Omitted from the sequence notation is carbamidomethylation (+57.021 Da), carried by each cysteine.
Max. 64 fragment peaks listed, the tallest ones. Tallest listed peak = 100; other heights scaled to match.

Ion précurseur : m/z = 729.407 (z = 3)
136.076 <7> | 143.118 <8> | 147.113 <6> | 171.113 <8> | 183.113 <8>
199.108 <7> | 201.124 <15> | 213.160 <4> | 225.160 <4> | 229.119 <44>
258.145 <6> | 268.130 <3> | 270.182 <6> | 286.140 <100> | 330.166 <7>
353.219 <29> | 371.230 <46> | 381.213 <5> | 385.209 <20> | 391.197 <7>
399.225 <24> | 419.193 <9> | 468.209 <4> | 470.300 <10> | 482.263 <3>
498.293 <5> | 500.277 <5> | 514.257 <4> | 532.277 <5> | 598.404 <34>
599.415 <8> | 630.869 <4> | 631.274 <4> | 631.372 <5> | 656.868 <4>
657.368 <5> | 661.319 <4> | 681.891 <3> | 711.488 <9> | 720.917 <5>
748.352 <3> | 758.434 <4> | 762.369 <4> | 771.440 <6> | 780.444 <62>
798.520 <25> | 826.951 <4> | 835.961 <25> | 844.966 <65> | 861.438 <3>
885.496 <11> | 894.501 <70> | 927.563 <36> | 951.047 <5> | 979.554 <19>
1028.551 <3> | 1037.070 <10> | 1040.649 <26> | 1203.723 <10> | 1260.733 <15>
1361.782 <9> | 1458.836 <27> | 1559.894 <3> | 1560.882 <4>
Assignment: LDGLVETPTGYIESLPRVVK
Confidence: secure
PTMs: none | Explained intensity: 88% | Source protein: Nucleosome assembly protein 1-like 1 (NAP1L1, P55209) | Protein's organism: Homo sapiens | Measured neutral mass: 2185.199 Da
Assignments:
136.076 <7> "Y immonium" | 143.118 <8> "GL-CO internal" | 147.113 <6> "y1+" | 171.113 <8> "GL internal" | 183.113 <8> "?"
199.108 <7> "TP internal" | 201.124 <15> "a2+" | 213.160 <4> "LV internal" | 225.160 <4> "?" | 229.119 <44> "b2+"
258.145 <6> "a3+" | 268.130 <3> "b3-H2O+" | 270.182 <6> "GLV internal" | 286.140 <100> "b3+" | 330.166 <7> "VET internal"
353.219 <29> "?" | 371.230 <46> "a4+" | 381.213 <5> "b4-H2O+" | 385.209 <20> "DGLV internal" | 391.197 <7> "?"
399.225 <24> "b4+" | 419.193 <9> "PTGY internal" | 468.209 <4> "?" | 470.300 <10> "a5+" | 482.263 <3> "?"
498.293 <5> "b5+" | 500.277 <5> "?" | 514.257 <4> "?" | 532.277 <5> "PTGYI internal" | 598.404 <34> "y5+"
599.415 <8> "?" | 630.869 <4> "y11++" | 631.274 <4> "?" | 631.372 <5> "y11++ M+1" | 656.868 <4> "?"
657.368 <5> "?" | 661.319 <4> "PTGYIE internal" | 681.891 <3> "?" | 711.488 <9> "y6+" | 720.917 <5> "y13-H2O++"
748.352 <3> "?" | 758.434 <4> "?" | 762.369 <4> "?" | 771.440 <6> "y14-H2O++" | 780.444 <62> "y14++"
798.520 <25> "y7+" | 826.951 <4> "?" | 835.961 <25> "y15-H2O++" | 844.966 <65> "y15++" | 861.438 <3> "?"
885.496 <11> "y16-H2O++" | 894.501 <70> "y16++" | 927.563 <36> "y8+" | 951.047 <5> "y17++" | 979.554 <19> "y18++"
1028.551 <3> "y19-NH3++" | 1037.070 <10> "y19++" | 1040.649 <26> "y9+" | 1203.723 <10> "y10+" | 1260.733 <15> "y11+"
1361.782 <9> "y12+" | 1458.836 <27> "y13+" | 1559.894 <3> "y14+" | 1560.882 <4> "?"

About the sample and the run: Species sampled: Homo sapiens. enzyme=trypsin. Ions fragmented via HCD.